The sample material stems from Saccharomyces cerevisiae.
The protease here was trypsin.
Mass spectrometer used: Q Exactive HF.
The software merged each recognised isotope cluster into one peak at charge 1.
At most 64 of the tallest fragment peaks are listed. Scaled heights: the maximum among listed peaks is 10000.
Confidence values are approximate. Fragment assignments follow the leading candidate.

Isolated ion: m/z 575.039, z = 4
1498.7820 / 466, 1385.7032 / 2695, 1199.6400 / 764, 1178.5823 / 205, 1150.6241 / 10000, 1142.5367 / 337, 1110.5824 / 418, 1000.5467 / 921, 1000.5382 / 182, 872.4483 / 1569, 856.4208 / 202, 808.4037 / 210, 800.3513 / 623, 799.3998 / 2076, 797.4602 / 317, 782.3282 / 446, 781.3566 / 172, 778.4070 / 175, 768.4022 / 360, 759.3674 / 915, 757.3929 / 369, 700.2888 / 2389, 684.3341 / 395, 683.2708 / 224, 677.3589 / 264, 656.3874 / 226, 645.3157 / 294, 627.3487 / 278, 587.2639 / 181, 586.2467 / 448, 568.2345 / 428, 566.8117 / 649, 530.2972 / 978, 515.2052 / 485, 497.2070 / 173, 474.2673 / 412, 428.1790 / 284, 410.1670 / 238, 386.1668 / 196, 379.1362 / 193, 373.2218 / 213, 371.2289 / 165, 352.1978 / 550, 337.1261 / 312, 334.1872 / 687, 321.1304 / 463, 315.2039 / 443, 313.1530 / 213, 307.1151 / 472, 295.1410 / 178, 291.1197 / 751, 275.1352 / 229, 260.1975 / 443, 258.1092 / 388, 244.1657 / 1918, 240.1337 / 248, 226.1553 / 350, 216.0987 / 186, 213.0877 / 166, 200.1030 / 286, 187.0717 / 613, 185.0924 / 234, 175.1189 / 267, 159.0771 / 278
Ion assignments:
244.1657 y2 +PK
315.2039 y3 +A
530.2972 y5 +SQ
645.3157 y6 +D
759.3674 y7 +N
872.4483 y8 +L
1000.5382 y9 +K
334.1872 y9(3+)
1199.6400 y11 +AQ
1385.7032 y13 +GE
1498.7820 y14 +L
213.0877 b2 +DP
428.1790 b4 +SQ
515.2052 b5 +S
586.2467 b6 +A
700.2888 b7 +N
226.1553 y2-H2O
1110.5824 y10-H2O
410.1670 b4-H2O
497.2070 b5-H2O
568.2345 b6-H2O
683.2708 b7-NH3
781.3566 b8-H2O
782.3282 b8-NH3
185.0924 a2
159.0771 SA internal
187.0717 GE internal
200.1030 AQ internal
216.0987 SQ internal
258.1092 GEA internal
295.1410 PSQ-H2O internal
313.1530 PSQ internal
386.1668 GEAQ internal
Best hit: DPSQSANVLGEAQKLNDSQAPK (confidence 99%)
Modifications: none
Theoretical neutral mass: 2296.1295 Da
Share of listed intensity explained: 47%
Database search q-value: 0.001
Species: Staphylococcus aureus
Order taken from the database: D1-P2, S3-Q4, G10-E11, A12-Q13, S18-Q19, P21-K22